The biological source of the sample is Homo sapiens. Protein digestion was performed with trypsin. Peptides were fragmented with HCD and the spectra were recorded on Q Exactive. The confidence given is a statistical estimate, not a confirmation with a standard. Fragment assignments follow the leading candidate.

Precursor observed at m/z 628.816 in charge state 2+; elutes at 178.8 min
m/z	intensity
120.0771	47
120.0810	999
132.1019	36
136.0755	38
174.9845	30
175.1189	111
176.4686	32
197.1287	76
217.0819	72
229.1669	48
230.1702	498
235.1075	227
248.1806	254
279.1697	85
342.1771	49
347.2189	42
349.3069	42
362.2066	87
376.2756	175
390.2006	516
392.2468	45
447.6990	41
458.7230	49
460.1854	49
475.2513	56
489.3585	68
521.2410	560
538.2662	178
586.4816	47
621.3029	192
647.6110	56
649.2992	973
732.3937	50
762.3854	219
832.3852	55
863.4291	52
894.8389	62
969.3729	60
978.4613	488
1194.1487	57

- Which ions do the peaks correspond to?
  y1 +I: 132.1019
y2 +F: 279.1697
b1 +(tmt)-C(cam): 390.2006
b2 +M: 521.2410
b3 +Q: 649.2992
b4 +L: 762.3854
b5 +T: 863.4291
b6 +D: 978.4613
a1: 362.2066
a3: 621.3029
int TD: 217.0819
F immonium: 120.0810
intact tag: 230.1702

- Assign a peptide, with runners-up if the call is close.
  1) (tmt)-C(cam)MQLTDFI, very high

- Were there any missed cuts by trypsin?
  Missed cleavages: none.